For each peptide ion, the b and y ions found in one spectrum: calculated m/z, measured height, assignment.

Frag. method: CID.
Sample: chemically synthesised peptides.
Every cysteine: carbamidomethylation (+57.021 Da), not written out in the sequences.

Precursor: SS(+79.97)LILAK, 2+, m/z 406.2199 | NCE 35
147.113: 18 y1
218.150: 39 y2
255.038: 23 b2
279.205: 4 y5^2+
331.234: 100 y3
362.704: 3 y6^2+
368.122: 9 b3
444.318: 42 y4
481.206: 45 b4
557.402: 53 y5
594.290: 13 b5
665.327: 8 b6
724.400: 6 y6

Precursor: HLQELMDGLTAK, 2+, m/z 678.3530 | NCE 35
218.150: 2 y2
251.150: 46 b2
302.669: 2 y6^2+
319.198: 7 y3
379.209: 4 b3
432.282: 2 y4
434.205: 1 b7^2+
462.716: 2 b8^2+
489.303: 46 y5
508.251: 12 b4
519.258: 3 b9^2+
553.282: 3 y10^2+
569.782: 7 b10^2+
604.330: 16 y6
605.300: 5 b11^2+
609.824: 6 y11^2+
621.336: 20 b5
735.371: 22 y7
752.376: 11 b6
848.455: 24 y8
867.403: 44 b7
924.424: 10 b8
977.497: 41 y9
1037.508: 13 b9
1105.556: 100 y10
1138.556: 10 b10
1209.593: 7 b11
1218.640: 21 y11

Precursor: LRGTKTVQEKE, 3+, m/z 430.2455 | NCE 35
148.060: 16 y1
270.192: 6 b2
276.155: 9 y2
278.682: 5 b5^2+
316.666: 8 y5^2+
329.206: 14 b6^2+
367.190: 5 y6^2+
378.740: 13 b7^2+
405.198: 9 y3
442.769: 4 b8^2+
507.291: 23 b9^2+
510.272: 4 y9^2+
533.257: 28 y4
556.357: 78 b5
571.338: 100 b10^2+
632.325: 18 y5
657.404: 3 b6
733.373: 5 y6
756.473: 3 b7
884.531: 3 b8
1013.574: 3 b9

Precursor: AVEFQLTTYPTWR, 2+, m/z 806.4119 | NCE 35
300.155: 2 b3
361.198: 2 y2
447.224: 2 b4
462.246: 2 y3
559.299: 100 y4
575.282: 5 b5
656.838: 2 y10^2+
688.366: 16 b6
721.359: 4 y11^2+
722.362: 51 y5
770.893: 4 y12^2+
789.414: 12 b7
823.410: 20 y6
890.462: 16 b8
924.457: 32 y7
1037.542: 18 y8
1053.525: 30 b9
1165.600: 7 y9
1312.668: 3 y10
1437.705: 2 b12

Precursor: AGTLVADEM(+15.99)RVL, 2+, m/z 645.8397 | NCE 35
230.114: 3 b3
231.170: 2 y2
343.198: 8 b4
387.271: 8 y3
425.210: 3 y7^2+
442.266: 18 b5
513.303: 11 b6
531.287: 79 y9^2+
534.307: 10 y4
580.292: 100 b11^2+
581.810: 6 y10^2+
610.321: 5 y11^2+
628.330: 19 b7
663.349: 8 y5
757.373: 3 b8
778.376: 34 y6
849.413: 69 y7
904.408: 5 b9
948.482: 23 y8
1060.509: 10 b10
1061.566: 6 y9

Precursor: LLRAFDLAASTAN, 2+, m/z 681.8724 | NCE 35
204.098: 6 y2
305.146: 8 y3
383.277: 8 b3
392.178: 25 y4
450.769: 4 b8^2+
454.314: 8 b4
463.215: 25 y5
486.287: 25 b9^2+
529.803: 6 b10^2+
534.252: 21 y6
568.788: 2 y11^2+
580.327: 23 b11^2+
601.382: 19 b5
615.846: 29 b12^2+
625.330: 2 y12^2+
647.336: 10 y7
716.409: 17 b6
762.363: 6 y8
829.493: 38 b7
900.530: 79 b8
971.567: 100 b9
980.468: 4 y10
1058.599: 38 b10
1136.569: 4 y11
1159.647: 33 b11
1230.684: 17 b12

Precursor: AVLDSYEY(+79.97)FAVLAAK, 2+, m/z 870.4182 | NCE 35
284.197: 2 b3
289.187: 7 y3
399.224: 4 b4
402.271: 10 y4
486.256: 6 b5
501.340: 11 y5
572.377: 6 y6
627.794: 7 y10^2+
649.319: 10 b6
671.310: 9 y11^2+
719.445: 15 y7
728.823: 8 y12^2+
778.362: 10 b7
785.365: 100 y13^2+
834.900: 18 y14^2+
962.475: 12 y8
1021.391: 4 b8
1091.517: 20 y9
1168.460: 7 b9
1239.497: 11 b10
1254.581: 27 y10
1338.565: 17 b11
1341.613: 18 y11
1451.649: 13 b12
1456.640: 14 y12
1522.687: 7 b13
1569.724: 2 y13
1593.724: 9 b14

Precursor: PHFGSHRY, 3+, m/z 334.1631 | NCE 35
235.119: 26 b2
238.124: 9 y3^2+
263.624: 1 b5^2+
281.640: 4 y4^2+
310.151: 7 y5^2+
338.182: 4 y2
383.685: 69 y6^2+
410.204: 4 b7^2+
439.209: 2 b4
452.215: 100 y7^2+
475.241: 6 y3
562.273: 2 y4
619.295: 7 y5

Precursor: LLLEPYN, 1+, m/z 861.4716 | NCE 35
296.124: 5 y2
340.259: 3 b3
393.177: 100 y3
469.302: 9 b4
522.219: 14 y4
566.355: 4 b5
635.304: 13 y5
729.418: 32 b6
748.388: 11 y6

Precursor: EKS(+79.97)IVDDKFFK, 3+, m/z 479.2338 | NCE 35
285.176: 6 y4^2+
342.689: 55 y5^2+
400.203: 7 y6^2+
425.143: 1 b3
441.250: 100 y3
449.737: 4 y7^2+
506.279: 3 y8^2+
589.778: 2 y9^2+
637.296: 2 b5
645.294: 2 b10^2+
752.323: 1 b6